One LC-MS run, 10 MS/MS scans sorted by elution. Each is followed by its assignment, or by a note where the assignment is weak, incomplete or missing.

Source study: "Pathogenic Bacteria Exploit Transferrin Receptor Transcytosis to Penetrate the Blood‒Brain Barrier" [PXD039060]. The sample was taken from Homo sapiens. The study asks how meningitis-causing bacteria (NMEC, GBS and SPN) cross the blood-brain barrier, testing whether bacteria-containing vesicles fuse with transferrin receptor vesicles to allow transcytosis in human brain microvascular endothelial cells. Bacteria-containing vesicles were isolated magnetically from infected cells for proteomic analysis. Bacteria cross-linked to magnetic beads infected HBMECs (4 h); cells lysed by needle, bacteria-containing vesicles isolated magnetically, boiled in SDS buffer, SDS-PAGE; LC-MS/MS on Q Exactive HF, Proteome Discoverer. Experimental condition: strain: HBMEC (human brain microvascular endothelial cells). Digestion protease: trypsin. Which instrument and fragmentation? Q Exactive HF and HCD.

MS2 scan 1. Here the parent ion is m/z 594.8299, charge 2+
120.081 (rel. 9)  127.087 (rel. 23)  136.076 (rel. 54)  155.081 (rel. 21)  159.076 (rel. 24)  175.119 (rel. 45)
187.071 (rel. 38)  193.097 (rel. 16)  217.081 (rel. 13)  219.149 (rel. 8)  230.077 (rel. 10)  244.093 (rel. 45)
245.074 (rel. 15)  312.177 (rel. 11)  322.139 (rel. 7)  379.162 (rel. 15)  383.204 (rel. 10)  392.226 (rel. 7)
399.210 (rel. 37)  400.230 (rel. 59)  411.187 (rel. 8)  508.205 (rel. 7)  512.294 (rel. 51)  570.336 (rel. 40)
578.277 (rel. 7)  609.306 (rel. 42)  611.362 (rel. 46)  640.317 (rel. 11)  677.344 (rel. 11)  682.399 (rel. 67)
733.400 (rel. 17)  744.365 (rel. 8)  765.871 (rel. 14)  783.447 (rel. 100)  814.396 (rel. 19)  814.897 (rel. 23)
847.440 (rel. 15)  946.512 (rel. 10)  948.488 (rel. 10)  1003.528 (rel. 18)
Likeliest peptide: EGVLIVHEHR (0.60)
Identified fragments:
175.119: y_1
187.071: b_2
159.076: a_2
312.177: y_2
677.344: y_5
578.277: y_4

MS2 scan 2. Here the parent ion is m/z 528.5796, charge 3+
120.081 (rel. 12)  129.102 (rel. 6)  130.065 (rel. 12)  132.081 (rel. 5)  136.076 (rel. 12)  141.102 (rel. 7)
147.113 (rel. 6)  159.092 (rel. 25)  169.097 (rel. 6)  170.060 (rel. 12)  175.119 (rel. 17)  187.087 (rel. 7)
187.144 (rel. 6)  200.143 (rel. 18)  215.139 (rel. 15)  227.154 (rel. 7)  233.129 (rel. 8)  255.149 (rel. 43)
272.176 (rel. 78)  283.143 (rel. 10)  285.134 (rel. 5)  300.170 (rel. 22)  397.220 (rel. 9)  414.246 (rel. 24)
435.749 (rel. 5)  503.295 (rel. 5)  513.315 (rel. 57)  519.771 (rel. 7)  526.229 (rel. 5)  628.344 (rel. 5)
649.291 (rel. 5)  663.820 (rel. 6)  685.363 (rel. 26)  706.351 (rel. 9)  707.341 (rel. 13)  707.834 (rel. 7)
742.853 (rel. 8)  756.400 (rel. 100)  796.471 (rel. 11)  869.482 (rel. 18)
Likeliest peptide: LESEGSPETLTNLR with a calcium ion in place of two protons (+37.947 Da) (unlocalised) (0.40)
Identified fragments:
175.119: y_1
215.139: a_2
503.295: y_4

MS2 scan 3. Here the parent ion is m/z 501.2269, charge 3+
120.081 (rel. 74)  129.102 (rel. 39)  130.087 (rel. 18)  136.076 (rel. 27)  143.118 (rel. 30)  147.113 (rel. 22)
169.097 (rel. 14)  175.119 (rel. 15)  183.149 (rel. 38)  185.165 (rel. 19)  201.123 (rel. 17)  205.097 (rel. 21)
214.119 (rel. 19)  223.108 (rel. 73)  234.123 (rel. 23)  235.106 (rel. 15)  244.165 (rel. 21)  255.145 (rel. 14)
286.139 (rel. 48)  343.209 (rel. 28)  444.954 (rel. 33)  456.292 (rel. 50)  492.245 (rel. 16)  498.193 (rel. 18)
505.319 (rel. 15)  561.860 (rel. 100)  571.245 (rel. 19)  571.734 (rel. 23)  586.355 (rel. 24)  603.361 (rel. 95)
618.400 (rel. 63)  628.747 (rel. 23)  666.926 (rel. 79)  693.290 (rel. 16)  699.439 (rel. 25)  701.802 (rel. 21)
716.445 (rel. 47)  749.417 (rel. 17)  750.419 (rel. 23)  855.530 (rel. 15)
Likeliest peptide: VNFPENGFLSPDK plus a calcium ion in place of two protons (+37.947 Da), site not determined (0.40)
Identified fragments:
120.081: imm F
129.102: y_1-H2O
147.113: y_1
701.802: y_12++
214.119: b_2
571.245: y_10++
130.087: y_1-NH3
693.290: y_12-NH3++

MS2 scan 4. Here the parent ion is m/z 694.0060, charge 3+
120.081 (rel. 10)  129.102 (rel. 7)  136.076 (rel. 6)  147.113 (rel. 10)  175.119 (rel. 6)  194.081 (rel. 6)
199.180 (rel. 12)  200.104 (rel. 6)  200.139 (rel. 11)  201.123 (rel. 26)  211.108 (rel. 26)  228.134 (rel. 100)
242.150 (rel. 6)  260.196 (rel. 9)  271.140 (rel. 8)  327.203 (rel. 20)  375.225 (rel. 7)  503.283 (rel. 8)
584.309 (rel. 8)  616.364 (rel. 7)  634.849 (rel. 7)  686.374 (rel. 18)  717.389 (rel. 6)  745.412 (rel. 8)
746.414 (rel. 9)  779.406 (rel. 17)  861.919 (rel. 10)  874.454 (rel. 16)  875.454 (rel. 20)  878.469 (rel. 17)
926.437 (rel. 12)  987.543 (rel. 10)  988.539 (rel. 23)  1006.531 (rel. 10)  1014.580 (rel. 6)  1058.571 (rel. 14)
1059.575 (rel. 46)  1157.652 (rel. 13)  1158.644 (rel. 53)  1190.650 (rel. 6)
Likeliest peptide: DLEGENIEIVFAKPPDQK, carrying a potassium ion in place of a proton (+37.956 Da) at an undetermined site (0.40); M[+15.9949]AEGGELMSRLLSENADLK (0.10)
The fragments do not clearly separate these candidates.
Identified fragments (first sequence):
201.123: a_2
211.108: b_2-H2O
926.437: y_16++
120.081: imm F
147.113: y_1
861.919: y_15++
584.309: y_5
129.102: y_1-H2O

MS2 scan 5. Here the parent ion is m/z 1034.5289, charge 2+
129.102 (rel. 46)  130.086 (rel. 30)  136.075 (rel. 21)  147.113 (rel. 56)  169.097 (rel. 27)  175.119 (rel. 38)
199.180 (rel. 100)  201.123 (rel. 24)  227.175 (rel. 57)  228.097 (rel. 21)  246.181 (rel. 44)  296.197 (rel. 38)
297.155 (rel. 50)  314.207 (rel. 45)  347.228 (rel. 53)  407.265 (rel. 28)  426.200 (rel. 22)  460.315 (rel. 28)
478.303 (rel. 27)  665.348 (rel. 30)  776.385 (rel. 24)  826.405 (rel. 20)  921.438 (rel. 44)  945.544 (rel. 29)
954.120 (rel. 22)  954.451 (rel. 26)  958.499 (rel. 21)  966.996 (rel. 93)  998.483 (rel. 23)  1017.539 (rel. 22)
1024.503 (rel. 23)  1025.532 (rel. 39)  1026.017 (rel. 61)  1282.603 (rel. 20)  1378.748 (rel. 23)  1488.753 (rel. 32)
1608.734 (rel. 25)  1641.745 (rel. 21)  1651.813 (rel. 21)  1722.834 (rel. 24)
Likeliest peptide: LISLTDENALSGNEELTVK with a sodium ion in place of a proton (+21.982 Da) (unlocalised) (0.40)
Identified fragments:
199.180: a_2
1026.017: precursor-NH3++
227.175: b_2
147.113: y_1
347.228: y_3
129.102: y_1-H2O
314.207: b_3
921.438: y_17++
246.181: y_2
296.197: b_3-H2O
130.086: y_1-NH3
460.315: y_4
1608.734: b_15
201.123: internal-IS
998.483: y_9
1641.745: y_15

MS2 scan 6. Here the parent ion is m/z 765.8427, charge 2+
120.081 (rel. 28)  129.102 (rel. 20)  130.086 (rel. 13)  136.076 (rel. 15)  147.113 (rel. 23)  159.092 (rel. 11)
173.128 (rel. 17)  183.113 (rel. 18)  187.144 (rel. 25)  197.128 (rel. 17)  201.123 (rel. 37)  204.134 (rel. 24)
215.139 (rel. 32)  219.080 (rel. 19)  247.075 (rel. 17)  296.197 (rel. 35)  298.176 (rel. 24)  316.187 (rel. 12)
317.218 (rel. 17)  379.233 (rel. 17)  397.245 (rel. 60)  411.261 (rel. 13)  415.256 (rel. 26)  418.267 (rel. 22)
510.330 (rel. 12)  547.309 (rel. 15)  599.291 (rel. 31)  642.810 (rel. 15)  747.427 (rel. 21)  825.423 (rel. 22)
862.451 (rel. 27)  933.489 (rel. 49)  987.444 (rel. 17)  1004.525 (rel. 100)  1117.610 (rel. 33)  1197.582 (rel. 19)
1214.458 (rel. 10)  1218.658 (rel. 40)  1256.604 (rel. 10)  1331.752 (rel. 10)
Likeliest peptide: DMSPLSETEMALGK with a sodium ion in place of a proton (+21.982 Da); the site is not settled (0.40)
Identified fragments:
599.291: y_11++
298.176: internal-SPL
204.134: y_2
147.113: y_1
129.102: y_1-H2O
1197.582: y_11
219.080: a_2
987.444: y_9
317.218: y_3
247.075: b_2
642.810: y_12++
130.086: y_1-NH3
1214.458: b_11

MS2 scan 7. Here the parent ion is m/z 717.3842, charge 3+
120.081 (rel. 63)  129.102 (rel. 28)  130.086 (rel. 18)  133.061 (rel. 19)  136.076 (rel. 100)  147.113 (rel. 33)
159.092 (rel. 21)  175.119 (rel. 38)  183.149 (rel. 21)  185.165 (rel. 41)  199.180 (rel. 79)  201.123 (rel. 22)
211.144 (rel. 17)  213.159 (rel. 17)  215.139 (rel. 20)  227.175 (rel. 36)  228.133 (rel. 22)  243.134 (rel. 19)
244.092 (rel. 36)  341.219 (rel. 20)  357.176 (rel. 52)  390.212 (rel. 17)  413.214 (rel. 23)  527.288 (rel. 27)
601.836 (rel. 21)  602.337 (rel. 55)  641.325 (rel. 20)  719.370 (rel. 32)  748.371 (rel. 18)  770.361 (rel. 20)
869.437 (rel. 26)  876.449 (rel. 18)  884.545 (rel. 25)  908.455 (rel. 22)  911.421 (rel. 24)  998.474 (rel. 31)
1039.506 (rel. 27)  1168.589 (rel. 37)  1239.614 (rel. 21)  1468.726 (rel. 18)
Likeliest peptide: ILNELVTGAAGLEVEDLHEK (0.99)
Calculated monoisotopic mass: 2149.1267 Da | Mass error: +1.9 ppm | Protein match: TELO2-interacting protein 1 homolog (TTI1, O43156)
Identified fragments:
199.180: a_2
357.176: internal-LNE
1168.589: y_10
227.175: b_2
147.113: y_1
998.474: y_8
129.102: y_1-H2O
869.437: y_7
413.214: y_3
1239.614: y_11
641.325: y_5
770.361: y_6
341.219: b_3
1468.726: y_14
130.086: y_1-NH3

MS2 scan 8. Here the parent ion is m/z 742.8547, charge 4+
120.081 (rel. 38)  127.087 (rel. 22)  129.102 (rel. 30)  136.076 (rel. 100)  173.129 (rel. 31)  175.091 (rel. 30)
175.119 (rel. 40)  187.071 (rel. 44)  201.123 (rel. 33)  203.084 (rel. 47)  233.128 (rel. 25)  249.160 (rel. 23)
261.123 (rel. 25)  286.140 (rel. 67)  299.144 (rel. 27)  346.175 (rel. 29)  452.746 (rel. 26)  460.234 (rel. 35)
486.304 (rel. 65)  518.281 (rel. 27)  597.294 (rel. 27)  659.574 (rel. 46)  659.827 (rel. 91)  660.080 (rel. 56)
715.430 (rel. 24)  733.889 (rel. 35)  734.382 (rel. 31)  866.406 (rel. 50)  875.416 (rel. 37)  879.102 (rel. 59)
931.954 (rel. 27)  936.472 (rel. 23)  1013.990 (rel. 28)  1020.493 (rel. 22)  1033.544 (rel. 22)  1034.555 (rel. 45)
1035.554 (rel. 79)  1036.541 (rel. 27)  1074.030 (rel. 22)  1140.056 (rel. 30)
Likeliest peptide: AMMPPYMFQQYPR[+28.0313]MTYPPLHGPMR (0.35)
Identified fragments:
136.076: imm Y
659.827: y_21++++ M+1
879.102: y_21+++
660.080: y_21++++ M+2
203.084: b_2
659.574: y_21++++
175.119: y_1
120.081: imm F
460.234: y_4
175.091: a_2
597.294: y_5
299.144: y_5++
452.746: y_8++
936.472: y_15++
1074.030: y_17++

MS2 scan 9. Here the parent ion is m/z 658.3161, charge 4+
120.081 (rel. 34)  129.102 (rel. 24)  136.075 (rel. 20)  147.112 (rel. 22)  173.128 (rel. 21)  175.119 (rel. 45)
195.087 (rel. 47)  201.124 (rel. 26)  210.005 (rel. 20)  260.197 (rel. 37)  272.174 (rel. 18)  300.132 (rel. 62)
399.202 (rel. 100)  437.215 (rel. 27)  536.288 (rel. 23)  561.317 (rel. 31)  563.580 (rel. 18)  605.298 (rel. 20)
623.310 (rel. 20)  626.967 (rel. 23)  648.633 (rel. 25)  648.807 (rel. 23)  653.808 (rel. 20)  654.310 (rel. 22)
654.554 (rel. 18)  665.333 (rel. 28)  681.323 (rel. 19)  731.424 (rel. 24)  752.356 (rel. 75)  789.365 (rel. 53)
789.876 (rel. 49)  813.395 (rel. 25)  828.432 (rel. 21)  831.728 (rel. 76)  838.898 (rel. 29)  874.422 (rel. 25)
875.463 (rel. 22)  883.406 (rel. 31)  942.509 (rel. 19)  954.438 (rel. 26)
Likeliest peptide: HGLEVSEMAVSELPGNPNAVWTVR + a calcium ion in place of two protons (+37.947 Da) (site open) (0.90)
Protein match: Splicing factor 3B subunit 3 (SF3B3, Q15393)
Identified fragments:
752.356: b_7
789.365: y_14++
195.087: b_2
175.119: y_1
883.406: b_8
561.317: y_4
838.898: y_15++
437.215: b_4
201.124: internal-TV
954.438: b_9
874.422: y_16++
731.424: y_6
536.288: b_5
828.432: y_7-NH3
173.128: internal-TV-CO
605.298: b_6-H2O
623.310: b_6
653.808: precursor-H2O++++
942.509: y_8

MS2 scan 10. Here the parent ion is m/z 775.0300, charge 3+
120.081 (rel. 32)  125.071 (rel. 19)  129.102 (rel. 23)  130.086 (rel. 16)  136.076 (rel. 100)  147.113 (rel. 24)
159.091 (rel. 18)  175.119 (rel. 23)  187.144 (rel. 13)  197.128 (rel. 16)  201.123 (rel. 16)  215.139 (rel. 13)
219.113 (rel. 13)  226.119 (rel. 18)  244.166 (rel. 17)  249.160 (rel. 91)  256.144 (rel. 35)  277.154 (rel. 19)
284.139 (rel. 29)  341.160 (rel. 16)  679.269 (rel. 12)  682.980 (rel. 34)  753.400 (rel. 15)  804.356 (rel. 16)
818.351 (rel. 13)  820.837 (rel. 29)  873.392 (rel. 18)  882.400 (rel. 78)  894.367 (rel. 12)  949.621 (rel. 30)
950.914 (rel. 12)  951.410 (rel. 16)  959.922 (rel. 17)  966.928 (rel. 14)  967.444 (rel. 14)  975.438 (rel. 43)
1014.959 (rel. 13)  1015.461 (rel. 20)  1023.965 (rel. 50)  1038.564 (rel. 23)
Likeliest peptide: LYPWGVVEVENPEHNDFLK + a calcium ion in place of two protons (+37.947 Da) (site open) (0.40)
Identified fragments:
136.076: imm Y
249.160: a_2
882.400: y_15++
1023.965: y_17++
975.438: y_16++
256.144: internal-PW-CO
682.980: y_17+++
120.081: imm F
284.139: internal-PW
147.113: y_1
129.102: y_1-H2O
1015.461: y_17-NH3++
277.154: b_2
873.392: y_15-H2O++
159.091: imm W
804.356: y_13++
130.086: y_1-NH3
341.160: internal-PWG
966.928: y_16-NH3++
1014.959: y_17-H2O++